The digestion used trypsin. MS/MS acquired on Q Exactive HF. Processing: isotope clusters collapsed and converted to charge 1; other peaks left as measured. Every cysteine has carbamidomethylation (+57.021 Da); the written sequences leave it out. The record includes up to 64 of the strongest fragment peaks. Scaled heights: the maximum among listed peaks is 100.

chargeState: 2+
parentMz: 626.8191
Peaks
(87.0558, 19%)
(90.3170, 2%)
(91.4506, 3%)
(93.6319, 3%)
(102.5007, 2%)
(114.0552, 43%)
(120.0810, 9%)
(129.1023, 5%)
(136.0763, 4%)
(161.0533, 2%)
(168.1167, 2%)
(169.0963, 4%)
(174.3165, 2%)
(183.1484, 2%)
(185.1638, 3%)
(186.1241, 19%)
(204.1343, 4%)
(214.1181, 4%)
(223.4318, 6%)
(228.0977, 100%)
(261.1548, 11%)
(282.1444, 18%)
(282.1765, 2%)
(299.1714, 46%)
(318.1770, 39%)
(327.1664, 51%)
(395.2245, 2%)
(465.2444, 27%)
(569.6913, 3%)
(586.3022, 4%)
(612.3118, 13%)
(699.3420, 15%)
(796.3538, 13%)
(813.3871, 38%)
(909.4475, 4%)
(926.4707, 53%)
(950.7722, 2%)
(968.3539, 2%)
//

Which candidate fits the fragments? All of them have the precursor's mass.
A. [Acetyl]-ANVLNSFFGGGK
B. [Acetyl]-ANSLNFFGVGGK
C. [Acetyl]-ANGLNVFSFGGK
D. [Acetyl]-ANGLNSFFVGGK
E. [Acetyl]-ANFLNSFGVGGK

Option A. Matched b and y ion counts: 11 for A, 4 for B, 4 for C, 4 for D and 4 for E.

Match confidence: confident, 99%
Fragment matches: 228.0977: b2 | 926.4707: y9 | 327.1664: b3 | 299.1714: a3 | 114.0552: b1 | 318.1770: y4 | 813.3871: y8 | 465.2444: y5 | 186.1241: y2-H2O | 87.0558: imm N | 699.3420: y7 | 796.3538: y8-NH3 | 612.3118: y6 | 261.1548: y3 | 120.0810: imm F | 129.1023: y1-H2O | 204.1343: y2 | 909.4475: y9-NH3 | 214.1181: int NV